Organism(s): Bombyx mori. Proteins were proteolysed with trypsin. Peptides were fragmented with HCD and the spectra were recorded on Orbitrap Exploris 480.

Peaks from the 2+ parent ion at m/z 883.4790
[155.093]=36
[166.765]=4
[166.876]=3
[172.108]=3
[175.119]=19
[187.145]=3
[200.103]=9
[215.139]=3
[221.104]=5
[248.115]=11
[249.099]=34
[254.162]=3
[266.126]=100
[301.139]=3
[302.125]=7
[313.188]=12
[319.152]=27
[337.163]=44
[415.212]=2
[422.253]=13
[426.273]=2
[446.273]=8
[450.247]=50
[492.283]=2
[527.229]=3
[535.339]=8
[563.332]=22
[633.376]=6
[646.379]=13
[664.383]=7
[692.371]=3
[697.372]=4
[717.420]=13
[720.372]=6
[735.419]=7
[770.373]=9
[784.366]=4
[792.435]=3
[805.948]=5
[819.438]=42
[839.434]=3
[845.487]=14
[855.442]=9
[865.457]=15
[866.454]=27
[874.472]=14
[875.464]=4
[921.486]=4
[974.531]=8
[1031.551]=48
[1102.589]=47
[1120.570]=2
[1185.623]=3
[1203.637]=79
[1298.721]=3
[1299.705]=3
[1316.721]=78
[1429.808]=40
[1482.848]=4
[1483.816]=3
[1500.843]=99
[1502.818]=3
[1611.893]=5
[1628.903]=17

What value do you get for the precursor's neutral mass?
M = (m/z − 1.00728) × 2 = 1764.943 Da.

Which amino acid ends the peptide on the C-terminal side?
R, that is, arginine.

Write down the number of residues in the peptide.
Peptide length = 17 residues.

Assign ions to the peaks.
y1 +R (175.119); y4 +SAI (446.273); y8 (845.487); y9 +E (974.531); y10 +G (1031.551); y11 +A (1102.589); y12 +T (1203.637); y13 +L (1316.721); y14 +I (1429.808); y15 +A (1500.843); y16 +Q (1628.903); b2 +HQ (266.126); b3 +A (337.163); b4 +I (450.247); b5 +L (563.332); b6 +T (664.383); b7 +A (735.419); b8 +G (792.435); b9 +E (921.486); b11 +QA (1120.570); y12-H2O (1185.623); y13-H2O (1298.721); y13-NH3 (1299.705); y15-NH3 (1483.816); y16-H2O 2+ (805.948); b2-H2O (248.115); b2-NH3 (249.099); b3-H2O (319.152); a4 (422.253); a5 (535.339); prec-H2O 2+ (874.472); int(QA-CO) (172.108); int(LT-CO) (187.145); int(QA) (200.103); int(LT) (215.139); int(QAI) (313.188); int(QAIL) (426.273)

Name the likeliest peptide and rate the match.
HQAILTAGEQASISAIR (high)